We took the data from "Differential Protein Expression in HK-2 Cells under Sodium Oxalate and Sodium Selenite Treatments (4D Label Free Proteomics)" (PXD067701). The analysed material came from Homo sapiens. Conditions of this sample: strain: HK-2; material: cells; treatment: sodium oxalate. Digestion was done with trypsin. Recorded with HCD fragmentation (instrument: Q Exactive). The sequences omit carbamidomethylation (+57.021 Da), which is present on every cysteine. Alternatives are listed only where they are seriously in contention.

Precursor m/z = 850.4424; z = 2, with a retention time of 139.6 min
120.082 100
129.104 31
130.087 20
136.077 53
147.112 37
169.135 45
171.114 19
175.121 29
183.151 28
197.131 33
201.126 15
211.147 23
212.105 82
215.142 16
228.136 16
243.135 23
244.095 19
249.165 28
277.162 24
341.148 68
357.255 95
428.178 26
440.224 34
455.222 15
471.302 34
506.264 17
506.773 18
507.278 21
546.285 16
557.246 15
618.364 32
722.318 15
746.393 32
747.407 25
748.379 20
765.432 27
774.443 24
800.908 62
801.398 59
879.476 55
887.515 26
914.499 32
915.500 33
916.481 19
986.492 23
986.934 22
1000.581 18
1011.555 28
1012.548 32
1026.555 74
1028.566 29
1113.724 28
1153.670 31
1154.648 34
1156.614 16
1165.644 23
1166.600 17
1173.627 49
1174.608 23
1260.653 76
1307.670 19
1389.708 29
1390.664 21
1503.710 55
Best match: VPNESFFNFFNPLK (prob. 99%)
Molecular formula: C83H114N18O21; Precursor error: +17.4 ppm; Cleavages seen: 12 of 13; Protein's organism: Homo sapiens; Neutral mass: 1698.870 Da; Specificity: one end was not made by the enzyme; Order not fixed by the main ion series: P12-L13
Identified fragments: 120.082 imm F, 129.104 y1-H2O, 130.087 y1-NH3, 147.112 y1, 169.135 a2, 197.131 b2, 341.148 int. PNE, 357.255 y3, 440.224 b4, 471.302 y4, 618.364 y5, 722.318 int. PNESFF, 765.432 y6, 800.908 y13^2+, 879.476 y7, 1026.555 y8, 1156.614 y9-NH3, 1173.627 y9, 1260.653 y10, 1389.708 y11, 1503.710 y12